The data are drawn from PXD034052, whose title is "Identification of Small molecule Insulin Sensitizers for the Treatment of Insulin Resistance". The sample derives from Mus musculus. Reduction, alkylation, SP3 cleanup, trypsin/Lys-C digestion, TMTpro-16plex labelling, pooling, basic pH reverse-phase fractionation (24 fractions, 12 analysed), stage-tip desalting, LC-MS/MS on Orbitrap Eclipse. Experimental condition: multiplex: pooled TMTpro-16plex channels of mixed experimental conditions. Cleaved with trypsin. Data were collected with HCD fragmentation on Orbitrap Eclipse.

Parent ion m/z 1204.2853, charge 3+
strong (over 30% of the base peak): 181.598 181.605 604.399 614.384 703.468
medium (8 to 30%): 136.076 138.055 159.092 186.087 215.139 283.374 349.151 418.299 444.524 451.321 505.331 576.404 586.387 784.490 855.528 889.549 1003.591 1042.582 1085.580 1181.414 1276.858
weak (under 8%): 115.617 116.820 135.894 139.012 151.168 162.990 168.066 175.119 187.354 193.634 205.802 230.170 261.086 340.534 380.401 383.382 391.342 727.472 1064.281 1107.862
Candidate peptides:
1. (tmtpro)-ISVVWNDDDSSTLTIYNANIDDAGIYK(tmtpro) (confidence 90%)
Molecular formula: C148[13C]14H250N34[15N]4O54
Calculated monoisotopic mass: 3609.8336 Da
Bonds covered: 12 of 26
From protein: Neural cell adhesion molecule 1 (Ncam1, P13595)
Residues: 69-95
Organism: Mus musculus
Observed mass: 3609.834 Da
Order taken from the database: D7-I20
Assignments: 451.321 is y(1), 614.384 is y(2), 727.472 is y(3), 784.490 is y(4), 855.528 is y(5), 1085.580 is y(7), 418.299 is b(1), 505.331 is b(2), 604.399 is b(3), 703.468 is b(4), 889.549 is b(5), 1003.591 is b(6), 586.387 is b(3)-18, 576.404 is a(3), 186.087 is internal NA, 215.139 is internal TL, 349.151 is internal YNA, 136.076 is imm(Y), 159.092 is imm(W)